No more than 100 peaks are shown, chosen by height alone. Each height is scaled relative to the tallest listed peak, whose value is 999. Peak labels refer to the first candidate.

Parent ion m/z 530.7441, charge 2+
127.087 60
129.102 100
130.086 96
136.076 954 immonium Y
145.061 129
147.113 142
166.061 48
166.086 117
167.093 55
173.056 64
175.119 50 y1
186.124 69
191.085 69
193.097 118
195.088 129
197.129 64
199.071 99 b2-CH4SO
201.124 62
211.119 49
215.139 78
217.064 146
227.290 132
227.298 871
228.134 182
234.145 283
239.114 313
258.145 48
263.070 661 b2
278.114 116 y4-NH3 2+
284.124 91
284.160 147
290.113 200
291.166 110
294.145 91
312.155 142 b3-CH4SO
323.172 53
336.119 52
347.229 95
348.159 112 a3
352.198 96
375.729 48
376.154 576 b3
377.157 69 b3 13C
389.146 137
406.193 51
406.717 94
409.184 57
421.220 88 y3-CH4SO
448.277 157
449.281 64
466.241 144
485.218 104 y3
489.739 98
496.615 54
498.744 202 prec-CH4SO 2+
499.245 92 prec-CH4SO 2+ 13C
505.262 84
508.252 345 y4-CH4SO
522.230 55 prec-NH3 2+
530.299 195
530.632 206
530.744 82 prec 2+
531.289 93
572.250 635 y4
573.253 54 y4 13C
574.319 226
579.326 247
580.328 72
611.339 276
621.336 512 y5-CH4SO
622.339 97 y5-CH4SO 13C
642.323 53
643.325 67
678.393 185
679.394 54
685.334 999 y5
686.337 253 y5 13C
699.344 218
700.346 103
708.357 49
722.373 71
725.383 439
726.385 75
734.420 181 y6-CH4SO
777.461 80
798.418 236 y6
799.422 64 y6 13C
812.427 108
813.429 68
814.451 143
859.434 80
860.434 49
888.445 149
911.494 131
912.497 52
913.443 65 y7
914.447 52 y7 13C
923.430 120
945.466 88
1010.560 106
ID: M[Oxidation]DILSYM[Oxidation]R
Probability correct: 0.99
Modified residues: oxidation on M1 and oxidation on M7 | Chemical formula: C44H73N11O15S2 | Bond coverage: 6 of 7 | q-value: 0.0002 | Protein match: Glutathione peroxidase 3 (GPX3, P22352) | Position in protein: 209-216 | Protein's organism: Homo sapiens | Precursor neutral mass: 1059.474 Da | Stretches of unproven order: Y6-M7
Further peaks fit a co-eluting peptide: DGYNYTLSK, charge 2, m/z 530.75; its peaks: 147.113 (y1) | 173.056 (b2) | 234.145 (y2) | 336.119 (b3) | 347.229 (y3) | 448.277 (y4) | 611.339 (y5) | 725.383 (y6) | 888.445 (y7) | 945.466 (y8)

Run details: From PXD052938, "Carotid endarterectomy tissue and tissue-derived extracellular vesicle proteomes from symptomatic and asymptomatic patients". Taxonomy: Homo sapiens. Digestion: trypsin. The measurements used Orbitrap Exploris 480 as the mass spectrometer and HCD for fragmentation.